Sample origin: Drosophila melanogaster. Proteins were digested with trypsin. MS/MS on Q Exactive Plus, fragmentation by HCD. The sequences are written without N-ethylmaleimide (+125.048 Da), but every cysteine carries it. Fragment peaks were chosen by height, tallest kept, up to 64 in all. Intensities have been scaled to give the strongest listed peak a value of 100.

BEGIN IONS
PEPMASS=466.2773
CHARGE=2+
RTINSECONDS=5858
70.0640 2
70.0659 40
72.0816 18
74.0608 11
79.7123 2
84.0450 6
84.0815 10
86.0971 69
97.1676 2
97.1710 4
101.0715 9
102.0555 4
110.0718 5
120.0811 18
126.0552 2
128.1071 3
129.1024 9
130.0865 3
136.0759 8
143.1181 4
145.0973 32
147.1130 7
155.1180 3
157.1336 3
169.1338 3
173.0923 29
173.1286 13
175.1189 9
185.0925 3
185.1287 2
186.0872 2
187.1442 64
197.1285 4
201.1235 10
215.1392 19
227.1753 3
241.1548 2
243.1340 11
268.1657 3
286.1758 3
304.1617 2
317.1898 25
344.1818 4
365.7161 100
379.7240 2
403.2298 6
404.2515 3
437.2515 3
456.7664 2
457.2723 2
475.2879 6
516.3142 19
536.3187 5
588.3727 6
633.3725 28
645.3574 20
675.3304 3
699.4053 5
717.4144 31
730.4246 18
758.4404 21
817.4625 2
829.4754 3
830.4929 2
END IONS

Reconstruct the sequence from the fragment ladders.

The 2+ precursor ion, m/z 466.2773, has neutral mass 930.540 Da.

y series, read from the C-terminus, starting from water plus a proton (19.018):
y1 147.1130: +128.0952 = K
y? 404.2515: +257.1385 = maybe E + K, or R + T; order not shown
y? 475.2879: +71.0364 = A
y? 588.3727: +113.0848 = L/I
y? 717.4144: +129.0417 = E
y? 830.4929: +113.0785 = L/I
Delta mass, final y ion to intact peptide (MH+): 101.05 = T

From the N-terminus, the b series, with one proton (1.007) as its origin:
b2 215.1392: +214.1319 = maybe L/I + T; order not shown
b3 344.1818: +129.0426 = E

That gives TLELA[gap 257.1385]K; these steps do not settle the rest. Any L could be I.

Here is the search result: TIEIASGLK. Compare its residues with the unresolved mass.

257.1385: SGL, 257.138 by calculation
The peptide's calculated mass is 930.539 Da.

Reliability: 99%
Peak labels: 74.06 = a1, 84.05 = imm. E-18, 84.08 = imm. K-17, 86.10 = imm. L/I, 102.06 = imm. E, 129.10 = y1-18, 130.09 = y1-17, 147.11 = y1, 187.14 = a2, 197.13 = b2-18, 215.14 = b2, 286.18 = y6-17^2+, 344.18 = b3, 404.25 = y4, 475.29 = y5, 588.37 = y6, 699.41 = y7-18, 717.41 = y7, 830.49 = y8